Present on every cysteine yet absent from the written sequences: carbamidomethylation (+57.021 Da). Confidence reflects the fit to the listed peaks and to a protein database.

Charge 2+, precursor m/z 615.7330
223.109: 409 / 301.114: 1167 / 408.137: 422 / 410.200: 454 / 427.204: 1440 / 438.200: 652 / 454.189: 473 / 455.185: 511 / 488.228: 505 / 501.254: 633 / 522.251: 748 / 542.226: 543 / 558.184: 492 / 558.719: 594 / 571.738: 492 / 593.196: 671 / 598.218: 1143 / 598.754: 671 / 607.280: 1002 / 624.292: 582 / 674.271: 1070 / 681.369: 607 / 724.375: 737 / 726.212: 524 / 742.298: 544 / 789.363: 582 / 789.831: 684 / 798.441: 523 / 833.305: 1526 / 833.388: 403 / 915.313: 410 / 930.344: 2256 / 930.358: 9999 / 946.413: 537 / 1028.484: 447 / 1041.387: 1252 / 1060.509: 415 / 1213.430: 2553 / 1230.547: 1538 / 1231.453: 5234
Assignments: {"301.114": "b3", "427.204": "y3", "542.226": "y4", "833.305": "y6", "930.358": "y7", "1041.387": "y8-NH3"}
Best hit: DGQPCMDHDR
Chance of being right: 0.90
Mods: only the fixed ones | Bond coverage: 4 of 9 | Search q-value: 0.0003 | Protein: Leucine--tRNA ligase, cytoplasmic (Lars1, Q8BMJ2) | Protein positions: 246-255 | Organism: Mus musculus | Residues whose order the peaks leave open: D1-Q3, C5-M6, H8-R10

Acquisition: The sample originates from Mus musculus. The sample: material: sperm from caudal epididymis; time: 8 weeks old; multiplexed genotypes: Tmem232 knockout and wild type. The peptides result from digestion with trypsin. Spectrometer: timsTOF Pro. Fragments with a clear isotope pattern were recalculated as singly charged ions.